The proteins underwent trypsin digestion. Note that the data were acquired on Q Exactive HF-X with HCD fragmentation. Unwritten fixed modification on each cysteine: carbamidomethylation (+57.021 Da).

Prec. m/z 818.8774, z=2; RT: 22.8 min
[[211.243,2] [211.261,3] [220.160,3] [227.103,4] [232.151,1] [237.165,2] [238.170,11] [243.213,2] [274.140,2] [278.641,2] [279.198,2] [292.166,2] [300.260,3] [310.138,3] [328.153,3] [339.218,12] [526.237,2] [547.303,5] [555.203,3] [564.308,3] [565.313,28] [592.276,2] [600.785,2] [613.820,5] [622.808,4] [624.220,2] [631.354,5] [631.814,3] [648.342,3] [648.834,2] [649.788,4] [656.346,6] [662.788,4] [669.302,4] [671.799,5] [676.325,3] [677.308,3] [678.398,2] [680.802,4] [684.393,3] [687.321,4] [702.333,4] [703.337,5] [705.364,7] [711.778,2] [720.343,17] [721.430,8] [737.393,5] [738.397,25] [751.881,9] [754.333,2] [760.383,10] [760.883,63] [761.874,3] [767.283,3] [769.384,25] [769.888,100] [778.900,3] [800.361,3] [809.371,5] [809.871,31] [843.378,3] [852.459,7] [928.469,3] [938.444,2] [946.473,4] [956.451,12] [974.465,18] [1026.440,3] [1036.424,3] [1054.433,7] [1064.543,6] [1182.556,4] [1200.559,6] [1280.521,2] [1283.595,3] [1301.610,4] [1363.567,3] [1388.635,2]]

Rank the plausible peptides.
* ENS[+79.9663]R[+6.0201]PDSSLPETSK[+4.0251]: near certain

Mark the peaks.
769.888  parent-H3PO4++
809.871  parent-H2O++
565.313  y5
974.465  b9-H3PO4
339.218  y3
238.170  y2
1054.433  b9-H2O
852.459  y8
705.364  y13-H3PO4++
1200.559  b11-H3PO4
1064.543  y10
547.303  y5-H2O
227.103  int(PE)
687.321  b6-H3PO4
1301.610  b12-H3PO4
555.203  b4-H2O
220.160  y2-H2O
767.283  b6-H2O
648.342  y12-H3PO4++
328.153  int(PET)
310.138  int(PET-H2O)
1280.521  b11-H2O
678.398  y6
1388.635  b13-H3PO4
600.785  b11-H3PO4++

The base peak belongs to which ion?
m/z 769.888 is assigned as parent-H3PO4++, that is, the whole peptide after loss of phosphoric acid.

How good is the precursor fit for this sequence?
The expected m/z is 818.8766, making the error +1.0 ppm.

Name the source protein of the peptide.
DNA repair protein XRCC4 (XRCC4, Q13426), residues 297 to 310.

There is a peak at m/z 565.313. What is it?
Identity of m/z 565.313: y5 - the last 5 residues (PETSK), charge 1+.